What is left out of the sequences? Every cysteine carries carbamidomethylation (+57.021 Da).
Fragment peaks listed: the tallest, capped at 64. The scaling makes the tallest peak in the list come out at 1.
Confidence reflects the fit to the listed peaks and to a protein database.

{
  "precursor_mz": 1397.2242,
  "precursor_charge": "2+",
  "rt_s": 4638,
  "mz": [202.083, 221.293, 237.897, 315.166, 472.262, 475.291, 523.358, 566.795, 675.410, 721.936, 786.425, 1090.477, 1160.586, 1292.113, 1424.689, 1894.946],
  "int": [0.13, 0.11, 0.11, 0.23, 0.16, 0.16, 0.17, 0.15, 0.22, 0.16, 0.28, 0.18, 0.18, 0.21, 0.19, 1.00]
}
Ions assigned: 475.291 = y5, 675.410 = y7 +SL, 1160.586 = y12, 1894.946 = y18, 202.083 = b2 +SN, 315.166 = b3 +L, 786.425 = b8
ID: SNLIGMGIIPFQYQAGQNADSLGLTGK (confidence 0.90)
Modifications: none
Formula: C123H197N33O39S
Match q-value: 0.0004
Precursor neutral mass: 2792.434 Da
Order taken from the database: S1-N2, I4-I8, P10-A15, G16-D20, S21-L22, G23-K27

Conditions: Proteolysis: trypsin. Fragmented by HCD.